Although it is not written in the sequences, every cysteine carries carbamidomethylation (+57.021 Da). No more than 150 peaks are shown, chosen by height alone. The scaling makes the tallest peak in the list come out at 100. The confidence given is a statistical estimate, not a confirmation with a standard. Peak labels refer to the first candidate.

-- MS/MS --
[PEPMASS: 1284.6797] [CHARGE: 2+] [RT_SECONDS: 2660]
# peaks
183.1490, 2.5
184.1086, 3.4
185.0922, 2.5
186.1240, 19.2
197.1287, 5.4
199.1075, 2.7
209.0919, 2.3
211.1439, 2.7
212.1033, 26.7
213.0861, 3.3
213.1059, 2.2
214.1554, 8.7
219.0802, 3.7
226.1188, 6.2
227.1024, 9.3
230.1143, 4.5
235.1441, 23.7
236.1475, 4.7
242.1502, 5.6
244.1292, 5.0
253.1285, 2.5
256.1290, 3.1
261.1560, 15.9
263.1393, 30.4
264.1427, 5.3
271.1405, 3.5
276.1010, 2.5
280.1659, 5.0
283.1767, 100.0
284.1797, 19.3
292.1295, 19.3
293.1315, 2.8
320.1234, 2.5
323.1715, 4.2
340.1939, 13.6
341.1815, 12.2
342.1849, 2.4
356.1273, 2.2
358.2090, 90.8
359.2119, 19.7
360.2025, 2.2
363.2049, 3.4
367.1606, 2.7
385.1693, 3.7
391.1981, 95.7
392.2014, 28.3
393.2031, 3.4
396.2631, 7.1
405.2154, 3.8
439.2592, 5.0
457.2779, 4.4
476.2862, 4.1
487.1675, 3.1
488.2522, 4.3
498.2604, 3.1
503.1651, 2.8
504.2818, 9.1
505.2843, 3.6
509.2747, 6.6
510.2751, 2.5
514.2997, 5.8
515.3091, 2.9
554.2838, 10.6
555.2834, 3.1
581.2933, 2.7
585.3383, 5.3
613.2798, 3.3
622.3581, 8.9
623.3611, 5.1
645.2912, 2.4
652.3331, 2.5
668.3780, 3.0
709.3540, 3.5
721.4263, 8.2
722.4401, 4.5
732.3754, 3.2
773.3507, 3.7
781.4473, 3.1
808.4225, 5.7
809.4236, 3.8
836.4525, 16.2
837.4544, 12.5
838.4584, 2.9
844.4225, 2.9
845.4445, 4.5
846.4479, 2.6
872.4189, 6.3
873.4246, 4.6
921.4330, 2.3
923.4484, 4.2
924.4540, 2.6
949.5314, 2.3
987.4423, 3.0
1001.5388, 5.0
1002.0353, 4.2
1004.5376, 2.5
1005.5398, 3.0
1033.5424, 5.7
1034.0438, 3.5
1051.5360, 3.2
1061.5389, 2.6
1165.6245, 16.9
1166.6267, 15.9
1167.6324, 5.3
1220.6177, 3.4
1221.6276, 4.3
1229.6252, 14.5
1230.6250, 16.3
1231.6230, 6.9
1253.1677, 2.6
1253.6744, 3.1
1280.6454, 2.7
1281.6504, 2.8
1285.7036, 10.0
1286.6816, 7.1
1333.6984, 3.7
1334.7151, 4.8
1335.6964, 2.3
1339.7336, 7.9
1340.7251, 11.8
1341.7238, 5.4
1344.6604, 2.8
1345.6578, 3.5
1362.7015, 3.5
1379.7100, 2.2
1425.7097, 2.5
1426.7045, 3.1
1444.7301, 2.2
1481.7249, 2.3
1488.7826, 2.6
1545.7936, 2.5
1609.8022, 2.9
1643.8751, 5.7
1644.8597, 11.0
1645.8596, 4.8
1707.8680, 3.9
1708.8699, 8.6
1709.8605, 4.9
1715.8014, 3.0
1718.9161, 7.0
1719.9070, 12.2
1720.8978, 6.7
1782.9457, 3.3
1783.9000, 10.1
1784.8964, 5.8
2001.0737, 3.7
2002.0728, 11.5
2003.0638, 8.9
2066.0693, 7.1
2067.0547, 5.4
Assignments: 235.14 (a2) | 236.15 (a2 iso1) | 244.13 (y2-NH3) | 256.13 (int. PAS) | 261.16 (y2) | 263.14 (b2) | 264.14 (b2 iso1) | 276.10 (int. M[Oxidation]AG) | 283.18 (int. PGK) | 284.18 (int. PGK iso1) | 341.18 (y3-NH3) | 342.18 (y3-NH3 iso1) | 358.21 (y3) | 359.21 (y3 iso1) | 363.20 (a3) | 391.20 (b3) | 392.20 (b3 iso1) | 393.20 (b3 iso2) | 396.26 (int. IPGK) | 405.22 (int. YQI) | 439.26 (int. PEIV) | 457.28 (y4) | 476.29 (a4) | 498.26 (int. PASEL) | 504.28 (b4) | 505.28 (b4 iso1) | 509.27 (int. PGKPE) | 510.28 (int. PGKPE iso1) | 514.30 (y5) | 554.28 (int. PEIVD) | 555.28 (int. PEIVD iso1) | 585.34 (y6) | 622.36 (int. PGKPEI) | 623.36 (int. PGKPEI iso1) | 645.29 (int. PASELM[Oxidation]) | 668.38 (y7-CH4SO) | 732.38 (y7) | 845.44 (y8) | 846.45 (y8 iso1) | 1061.54 (y10) | 1165.62 (y12-CH4SO) | 1166.63 (y12-CH4SO iso1) | 1167.63 (y12-CH4SO iso2) | 1229.63 (y12) | 1230.63 (y12 iso1) | 1231.62 (y12 iso2) | 1280.65 (y13-CH4SO) | 1281.65 (y13-CH4SO iso1) | 1339.73 (b12) | 1344.66 (y13) | 1345.66 (y13 iso1) | 1425.71 (y14-H2O) | 1426.70 (y14-NH3) | 2001.07 (y20-CH4SO)
Candidate peptides:
1. VYQIPGKPEIVDPASELM[Oxidation]AGVPNK (confidence 98%)
PTMs: oxidation on M18 | Molecular formula: C115H186N28O36S | Error: +5.6 ppm | Intensity explained: 57% | Cleavages seen: 13 of 23 | Species: Felis catus | Neutral mass: 2567.345 Da | Order not shown by the fragments: V1-Y2, P5-V11, P13-A14, S15-E16, N23-K24

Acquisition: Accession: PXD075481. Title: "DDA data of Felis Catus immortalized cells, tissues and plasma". The sample analysed here came from Felis catus. Sample conditions: material: brain tissue; health: healthy. Proteolysis: trypsin. Precursors were fragmented using HCD; instrument: Q Exactive HF.